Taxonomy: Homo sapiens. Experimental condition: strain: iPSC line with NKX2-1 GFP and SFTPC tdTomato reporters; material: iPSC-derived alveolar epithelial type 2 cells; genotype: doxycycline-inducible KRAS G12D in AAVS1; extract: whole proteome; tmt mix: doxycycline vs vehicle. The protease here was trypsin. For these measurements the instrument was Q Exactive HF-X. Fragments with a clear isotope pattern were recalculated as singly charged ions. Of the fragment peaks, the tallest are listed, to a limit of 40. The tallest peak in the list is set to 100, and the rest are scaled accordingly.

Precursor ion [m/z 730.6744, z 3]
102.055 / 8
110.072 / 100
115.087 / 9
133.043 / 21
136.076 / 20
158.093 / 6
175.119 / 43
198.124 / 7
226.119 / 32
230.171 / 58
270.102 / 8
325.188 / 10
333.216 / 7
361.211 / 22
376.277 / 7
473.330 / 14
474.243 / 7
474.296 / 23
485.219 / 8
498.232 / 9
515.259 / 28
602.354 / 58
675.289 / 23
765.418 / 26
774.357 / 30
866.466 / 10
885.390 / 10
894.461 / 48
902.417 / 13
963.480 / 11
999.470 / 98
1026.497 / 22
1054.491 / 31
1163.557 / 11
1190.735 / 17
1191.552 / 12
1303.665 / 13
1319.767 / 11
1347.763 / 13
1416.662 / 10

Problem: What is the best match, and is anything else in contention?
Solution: (+229.16)-MLQYEC(+57.02)HPQVC(+57.02)PAGDR
Certainty: 0.99

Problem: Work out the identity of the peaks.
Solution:
y1 +R	175.119
y5	515.259
y6 +C(+57.02)	675.289
y7 +V	774.357
y8 +Q	902.417
y9 +P	999.470
b1 +(+229.16)-M	361.211
b2 +L	474.296
b3 +Q	602.354
b4 +Y	765.418
b5 +E	894.461
b6 +C(+57.02)	1054.491
b7 +H	1191.552
b9 +PQ	1416.662
y1-NH3	158.093
y5-NH3	498.232
y8-NH3	885.390
a1	333.216
a5	866.466
a6	1026.497
a7	1163.557
PQ-CO internal	198.124
PQ internal	226.119
PQV internal	325.188
PQVC(+57.02) internal	485.219
immonium E	102.055
immonium H	110.072
immonium C(cam)	133.043
immonium Y	136.076
tag ion	230.171

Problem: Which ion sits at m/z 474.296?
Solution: The annotation at m/z 474.296 is b2, which stands for the first 2 residues (ML), charge 1+.

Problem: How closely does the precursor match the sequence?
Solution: Theory gives m/z 730.6746; the error is then -0.2 ppm.